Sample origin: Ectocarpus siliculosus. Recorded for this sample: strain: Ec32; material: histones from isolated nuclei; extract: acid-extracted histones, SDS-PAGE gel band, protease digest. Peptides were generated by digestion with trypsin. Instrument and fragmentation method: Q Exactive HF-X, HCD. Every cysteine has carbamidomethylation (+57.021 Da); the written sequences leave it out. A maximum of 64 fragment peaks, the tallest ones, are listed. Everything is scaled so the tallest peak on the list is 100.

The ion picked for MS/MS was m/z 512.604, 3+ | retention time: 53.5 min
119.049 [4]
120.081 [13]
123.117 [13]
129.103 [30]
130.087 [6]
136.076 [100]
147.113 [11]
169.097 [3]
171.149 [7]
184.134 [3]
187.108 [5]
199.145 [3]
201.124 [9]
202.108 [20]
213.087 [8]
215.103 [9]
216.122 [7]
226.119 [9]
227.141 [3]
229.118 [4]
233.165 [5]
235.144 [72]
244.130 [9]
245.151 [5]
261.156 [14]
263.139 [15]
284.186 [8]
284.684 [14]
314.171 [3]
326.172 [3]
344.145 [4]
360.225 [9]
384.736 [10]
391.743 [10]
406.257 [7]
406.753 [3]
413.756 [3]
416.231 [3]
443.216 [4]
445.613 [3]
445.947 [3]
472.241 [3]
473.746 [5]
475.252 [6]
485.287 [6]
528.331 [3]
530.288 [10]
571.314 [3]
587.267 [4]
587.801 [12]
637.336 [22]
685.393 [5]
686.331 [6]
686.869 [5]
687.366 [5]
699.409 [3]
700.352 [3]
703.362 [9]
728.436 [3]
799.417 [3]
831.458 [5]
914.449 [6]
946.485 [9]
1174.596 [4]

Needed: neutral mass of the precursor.
The m/z less the proton mass (1.00728), all multiplied by 3, is 1534.790 Da.

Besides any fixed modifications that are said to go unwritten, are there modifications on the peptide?
None.

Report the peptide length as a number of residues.
Number of residues: 13.

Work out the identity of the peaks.
| m/z | ion |
|---|---|
| 129.103 | y1-H2O |
| 130.087 | y1-NH3 |
| 136.076 | immonium Y |
| 147.113 | y1 |
| 171.149 | int VV-CO |
| 187.108 | int VD-CO |
| 199.145 | int VV |
| 201.124 | int DI-CO |
| 215.103 | int VD |
| 229.118 | int DI |
| 235.144 | a2 |
| 244.130 | y2-NH3 |
| 261.156 | y2 |
| 263.139 | b2 |
| 314.171 | int VVD |
| 344.145 | int DID |
| 360.225 | y3 |
| 416.231 | y7++ |
| 443.216 | int VDID |
| 472.241 | int DIDK |
| 473.746 | y8++ |
| 475.252 | y4 |
| 530.288 | y9++ |
| 571.314 | y5-NH3 |
| 587.801 | y10++ |
| 637.336 | y11++ |
| 686.331 | y6-NH3 |
| 686.869 | y12++ |
| 687.366 | y12++ isotope |
| 703.362 | y6 |
| 831.458 | y7 |
| 946.485 | y8 |
| 1174.596 | y10 |

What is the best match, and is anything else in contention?
YVVDIDKDIDVNK - 99%

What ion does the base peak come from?
m/z 136.076 is assigned as immonium Y, that is, the immonium ion of tyrosine.

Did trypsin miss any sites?
Yes, 1: after K7.

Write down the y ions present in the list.
y1, y2, y3, y4, y6, y7, y8, y9, y10, y11 and y12.